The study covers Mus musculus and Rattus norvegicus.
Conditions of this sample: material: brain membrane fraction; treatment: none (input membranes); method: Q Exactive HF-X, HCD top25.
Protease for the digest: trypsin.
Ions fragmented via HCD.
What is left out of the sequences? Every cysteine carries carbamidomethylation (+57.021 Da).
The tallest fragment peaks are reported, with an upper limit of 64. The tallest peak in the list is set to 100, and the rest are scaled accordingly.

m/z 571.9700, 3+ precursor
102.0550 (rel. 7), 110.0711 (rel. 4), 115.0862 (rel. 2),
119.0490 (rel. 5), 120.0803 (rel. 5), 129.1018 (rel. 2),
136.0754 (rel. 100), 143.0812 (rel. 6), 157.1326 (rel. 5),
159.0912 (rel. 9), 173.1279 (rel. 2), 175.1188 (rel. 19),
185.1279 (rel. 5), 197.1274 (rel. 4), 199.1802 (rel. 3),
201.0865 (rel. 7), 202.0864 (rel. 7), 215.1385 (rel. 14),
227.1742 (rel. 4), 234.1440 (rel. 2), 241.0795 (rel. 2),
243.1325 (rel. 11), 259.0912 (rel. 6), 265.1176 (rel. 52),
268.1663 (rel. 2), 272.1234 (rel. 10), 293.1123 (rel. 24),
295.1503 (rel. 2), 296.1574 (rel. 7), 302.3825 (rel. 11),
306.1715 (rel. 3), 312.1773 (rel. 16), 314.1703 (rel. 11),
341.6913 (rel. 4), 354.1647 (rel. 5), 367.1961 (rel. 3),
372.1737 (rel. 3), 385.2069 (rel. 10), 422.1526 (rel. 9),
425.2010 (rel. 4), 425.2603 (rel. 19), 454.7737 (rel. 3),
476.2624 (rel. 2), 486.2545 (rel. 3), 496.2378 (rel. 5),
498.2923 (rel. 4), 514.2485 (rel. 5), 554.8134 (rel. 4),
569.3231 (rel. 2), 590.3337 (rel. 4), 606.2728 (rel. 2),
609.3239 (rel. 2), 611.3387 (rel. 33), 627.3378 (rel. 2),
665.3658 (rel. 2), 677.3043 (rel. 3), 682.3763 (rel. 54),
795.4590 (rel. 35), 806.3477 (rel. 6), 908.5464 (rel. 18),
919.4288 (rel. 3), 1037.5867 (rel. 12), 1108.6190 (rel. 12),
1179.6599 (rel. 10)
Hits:
- YEELAAELLAWIHR [0.99]
Modified residues: none; Elemental formula: C80H120N20O22; Monoisotopic mass: 1712.8886 Da; Bonds covered: 12 of 13; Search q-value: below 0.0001; Neutral mass: 1712.888 Da; Residues whose order the peaks leave open: Y1-E2
Explained peaks:
102.0550 → imm(E)
110.0711 → imm(H)
115.0862 → AA-CO internal
136.0754 → imm(Y)
143.0812 → AA internal
157.1326 → LA-CO internal
159.0912 → imm(W)
175.1188 → y1
185.1279 → LA internal
199.1802 → LL-CO internal
201.0865 → AE internal
215.1385 → EL-CO internal
227.1742 → LL internal
241.0795 → EE-H2O internal
243.1325 → EL internal
259.0912 → EE internal
265.1176 → a2
272.1234 → AAE internal
293.1123 → b2
295.1503 → y2-NH3
296.1574 → ELA-H2O internal
306.1715 → y4++
312.1773 → y2
314.1703 → ELA internal
341.6913 → y5++
354.1647 → EEL-H2O internal
372.1737 → EEL internal
385.2069 → ELAA internal
422.1526 → b3
425.2603 → y3
454.7737 → y7++
554.8134 → y9++
590.3337 → y10++
606.2728 → b5
611.3387 → y4
677.3043 → b6
682.3763 → y5
795.4590 → y6
806.3477 → b7
908.5464 → y7
919.4288 → b8
1037.5867 → y8
1108.6190 → y9
1179.6599 → y10